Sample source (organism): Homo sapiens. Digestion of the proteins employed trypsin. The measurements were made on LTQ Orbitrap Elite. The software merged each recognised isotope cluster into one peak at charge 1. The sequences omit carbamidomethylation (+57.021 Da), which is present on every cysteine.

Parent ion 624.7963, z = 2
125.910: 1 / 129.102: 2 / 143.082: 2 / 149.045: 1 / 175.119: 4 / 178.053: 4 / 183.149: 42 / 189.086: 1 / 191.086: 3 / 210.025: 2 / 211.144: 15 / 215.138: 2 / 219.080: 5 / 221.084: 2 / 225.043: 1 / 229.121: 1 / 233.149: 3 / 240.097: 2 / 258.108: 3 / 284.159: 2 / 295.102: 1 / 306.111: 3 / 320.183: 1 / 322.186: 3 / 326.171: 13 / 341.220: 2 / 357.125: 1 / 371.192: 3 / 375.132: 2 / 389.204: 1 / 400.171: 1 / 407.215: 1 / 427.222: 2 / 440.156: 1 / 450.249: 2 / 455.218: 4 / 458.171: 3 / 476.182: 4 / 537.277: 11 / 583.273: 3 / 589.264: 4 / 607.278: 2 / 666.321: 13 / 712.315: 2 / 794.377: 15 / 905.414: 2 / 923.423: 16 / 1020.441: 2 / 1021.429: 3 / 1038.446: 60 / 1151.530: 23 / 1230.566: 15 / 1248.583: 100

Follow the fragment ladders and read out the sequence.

From precursor m/z 624.7963 and charge 2+, the neutral mass comes to 1247.578 Da.

For the y series, read from the C-terminus and start from water plus a proton (19.018):
y1 175.119: +156.101 = R
y2 322.186: +147.067 = F
y3 450.249: +128.063 = Q
y4 537.277: +87.028 = S
y5 666.321: +129.044 = E
y6 794.377: +128.056 = Q
y7 923.423: +129.046 = E
y8 1038.446: +115.023 = D
y9 1151.530: +113.084 = L/I
From the end of the y ladder to the whole peptide (MH+): 97.06 = P

b series, reading in from the N-terminus, initial value a proton (1.007):
b2 211.144: +210.137 = perhaps L/I + P (order unknown)
b3 326.171: +115.027 = D
b4 455.218: +129.047 = E
b5 583.273: +128.055 = Q
b6 712.315: +129.042 = E

The sequence assigned to this spectrum is PLDEQESQFR, and its computed mass is 1247.578 Da. These steps cannot tell L from I.

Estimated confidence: near certain
Peak labels: y1 175.119, y2 322.186, y3 450.249, y4 537.277, y5 666.321, y6 794.377, y7 923.423, y8 1038.446, y9 1151.530, b2 211.144, b3 326.171, b4 455.218, b5 583.273, b6 712.315, y7-18 905.414, y8-18 1020.441, y8-17 1021.429, a2 183.149, a4 427.222, p 1248.583, internal LD 229.121, internal EQ-18 240.097, internal EQ 258.108